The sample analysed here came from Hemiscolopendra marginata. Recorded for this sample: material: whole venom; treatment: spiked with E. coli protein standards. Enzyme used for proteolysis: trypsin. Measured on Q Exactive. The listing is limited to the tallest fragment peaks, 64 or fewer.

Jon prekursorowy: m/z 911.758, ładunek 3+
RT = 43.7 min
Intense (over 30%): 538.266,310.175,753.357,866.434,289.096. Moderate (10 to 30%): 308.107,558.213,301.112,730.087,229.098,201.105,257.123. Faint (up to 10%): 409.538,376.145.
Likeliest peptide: ADDGQALVFC[+57.0215]QYGTGGNILSQPMYK (prob. 60%)
Fragment annotation: 538.266 is y4 | 310.175 is y2 | 753.357 is y6 | 866.434 is y7 | 289.096 is internal C[+57.0215]Q | 308.107 is internal FC[+57.0215] | 558.213 is b6 | 301.112 is internal DGQ | 229.098 is internal PM | 201.105 is internal PM-CO | 257.123 is internal GQA